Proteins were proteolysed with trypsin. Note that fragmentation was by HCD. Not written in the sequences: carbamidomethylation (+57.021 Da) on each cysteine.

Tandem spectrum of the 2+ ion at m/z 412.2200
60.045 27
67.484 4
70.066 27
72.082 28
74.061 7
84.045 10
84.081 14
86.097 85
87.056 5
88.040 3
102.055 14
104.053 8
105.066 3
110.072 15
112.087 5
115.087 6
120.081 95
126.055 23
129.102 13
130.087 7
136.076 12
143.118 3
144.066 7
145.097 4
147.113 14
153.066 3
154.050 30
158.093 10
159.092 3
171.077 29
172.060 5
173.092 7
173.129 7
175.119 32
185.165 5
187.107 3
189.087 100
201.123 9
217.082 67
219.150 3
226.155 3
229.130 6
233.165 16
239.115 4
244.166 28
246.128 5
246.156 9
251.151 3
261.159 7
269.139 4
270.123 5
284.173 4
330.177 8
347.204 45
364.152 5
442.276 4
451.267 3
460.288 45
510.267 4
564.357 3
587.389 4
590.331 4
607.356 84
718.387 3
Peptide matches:
* SEFLTAR, probability 0.99
Molecular formula: C36H58N10O12 | Intensity explained: 66% | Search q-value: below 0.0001 | Neutral mass: 822.425 Da
Annotation: 60.045 [a1]; 74.061 [imm. T]; 84.045 [imm. E-H2O]; 86.097 [imm. L/I]; 102.055 [imm. E]; 112.087 [imm. R-NH3]; 120.081 [imm. F]; 145.097 [int. TA-CO]; 158.093 [y1-NH3]; 173.092 [int. TA]; 175.119 [y1]; 189.087 [a2]; 217.082 [b2]; 229.130 [y2-NH3]; 233.165 [int. FL-CO]; 246.156 [y2]; 261.159 [int. FL]; 330.177 [y3-NH3]; 347.204 [y3]; 364.152 [b3]; 442.276 [y4-H2O]; 460.288 [y4]; 590.331 [y5-NH3]; 607.356 [y5]; 718.387 [y6-H2O]